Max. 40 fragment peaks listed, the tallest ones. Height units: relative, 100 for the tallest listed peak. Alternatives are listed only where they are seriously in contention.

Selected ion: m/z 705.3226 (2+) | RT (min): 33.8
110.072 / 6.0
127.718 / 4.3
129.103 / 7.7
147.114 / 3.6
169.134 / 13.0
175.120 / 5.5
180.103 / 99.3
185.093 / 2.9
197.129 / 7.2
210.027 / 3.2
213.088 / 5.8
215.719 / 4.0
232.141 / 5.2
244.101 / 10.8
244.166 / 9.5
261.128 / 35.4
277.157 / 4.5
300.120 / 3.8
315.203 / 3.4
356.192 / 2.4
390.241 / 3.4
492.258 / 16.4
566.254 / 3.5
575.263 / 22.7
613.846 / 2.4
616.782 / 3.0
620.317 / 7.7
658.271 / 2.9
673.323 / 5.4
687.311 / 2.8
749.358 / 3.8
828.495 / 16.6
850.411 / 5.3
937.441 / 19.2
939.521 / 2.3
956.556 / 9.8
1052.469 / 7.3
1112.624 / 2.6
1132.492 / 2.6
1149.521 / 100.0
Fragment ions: 175.12 y1 +R; 232.14 y2 +G; 492.26 y4 +PY; 620.32 y5 +Q; 749.36 y6 +E; 850.41 y7 +T; 937.44 y8 +S; 1052.47 y9 +D; 1149.52 y10 +P; 575.26 y10++; 261.13 b2 +LM[Oxidation]; 1132.49 y10-NH3; 566.25 y10-H2O++; 197.13 b2-CH4SO; 673.32 prec-CH4SO++; 185.09 int PD-CO; 213.09 int PD; 300.12 int PDS; 658.27 int PDSTEQ
Candidate: LM[Oxidation]PDSTEQPYGR
Match confidence: secure
Modified residues: oxidation on M2 | Intensity explained: 55% | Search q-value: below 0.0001

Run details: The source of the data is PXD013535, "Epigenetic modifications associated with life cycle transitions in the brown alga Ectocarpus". Origin (species): Ectocarpus siliculosus. Sample conditions: strain: Ec32; material: histones from isolated nuclei; extract: acid-extracted histones, SDS-PAGE gel band, protease digest. Proteins were proteolysed with trypsin. Mass spectrometer Q Exactive HF-X, fragmentation HCD.